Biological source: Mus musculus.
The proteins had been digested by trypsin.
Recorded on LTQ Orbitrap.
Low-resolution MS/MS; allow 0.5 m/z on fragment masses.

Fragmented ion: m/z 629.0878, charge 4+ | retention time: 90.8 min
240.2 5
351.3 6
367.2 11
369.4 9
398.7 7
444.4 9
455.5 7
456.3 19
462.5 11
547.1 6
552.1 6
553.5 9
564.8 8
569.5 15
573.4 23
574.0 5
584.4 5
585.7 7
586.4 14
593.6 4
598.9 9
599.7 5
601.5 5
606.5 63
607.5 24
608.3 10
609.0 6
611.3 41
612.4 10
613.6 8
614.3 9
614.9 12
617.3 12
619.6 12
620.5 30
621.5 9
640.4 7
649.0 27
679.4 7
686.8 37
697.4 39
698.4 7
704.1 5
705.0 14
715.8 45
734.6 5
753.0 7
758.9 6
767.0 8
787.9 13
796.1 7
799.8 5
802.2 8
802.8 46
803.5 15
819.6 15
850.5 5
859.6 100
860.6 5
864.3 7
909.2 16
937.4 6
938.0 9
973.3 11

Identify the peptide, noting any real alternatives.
{"AMESHK[+6.0201]DEFTIIPVLVGALSESK[+6.0201]": "very strong, 99%"}

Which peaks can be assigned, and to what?
859.6  b15(2+)
606.5  b16(3+)
802.8  b14(2+)
715.8  b20(3+)
697.4  y7
686.8  b19(3+)
456.3  y4
909.2  b16(2+)
569.5  y5
705.0  b12(2+)
787.9  b22(3+)
973.3  b18(2+)
369.4  y3
553.5  y11(2+)
398.7  y8(2+)
679.4  y7-18
640.4  y6
698.4  y7 M+1
351.3  y3-18
240.2  y2

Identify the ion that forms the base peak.
For m/z 859.6, the assignment is b15(2+): the first 15 residues (AMESHKDEFTIIPVL), charge 2+.

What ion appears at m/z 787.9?
Ion b22(3+) is the peak at m/z 787.9: the first 22 residues (AMESHKDEFTIIPVLVGALSES), charge 3+.

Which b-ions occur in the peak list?
b12, b14, b15, b16, b18, b19, b20 and b22.